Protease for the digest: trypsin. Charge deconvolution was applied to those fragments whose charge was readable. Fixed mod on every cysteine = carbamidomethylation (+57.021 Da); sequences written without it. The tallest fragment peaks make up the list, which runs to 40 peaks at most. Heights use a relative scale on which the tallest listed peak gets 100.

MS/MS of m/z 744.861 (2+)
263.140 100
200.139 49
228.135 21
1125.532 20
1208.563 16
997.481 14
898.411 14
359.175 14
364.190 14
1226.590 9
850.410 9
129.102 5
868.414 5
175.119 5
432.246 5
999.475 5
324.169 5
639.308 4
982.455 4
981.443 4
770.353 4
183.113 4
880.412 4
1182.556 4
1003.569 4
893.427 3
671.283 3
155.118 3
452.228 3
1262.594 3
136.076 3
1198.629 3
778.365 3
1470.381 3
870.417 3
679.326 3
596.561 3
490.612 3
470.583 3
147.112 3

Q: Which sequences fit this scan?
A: NLMESVSHVQTPF (secure)

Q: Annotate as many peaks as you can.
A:
200.139 a2
228.135 b2
263.140 y2
324.169 VSH internal
359.175 b3
364.190 y3
452.228 SHVQ internal
679.326 y12-NH3^2
870.417 a8
898.411 b8
997.481 b9
1125.532 b10
1226.590 b11

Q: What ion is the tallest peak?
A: For m/z 263.140, the assignment is y2: the last 2 residues (PF), charge 1+.

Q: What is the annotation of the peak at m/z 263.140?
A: The signal at m/z 263.140 corresponds to y2, namely the last 2 residues (PF), charge 1+.

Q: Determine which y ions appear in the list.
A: y2 and y3.

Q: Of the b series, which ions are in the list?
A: b2, b3, b8, b9, b10 and b11.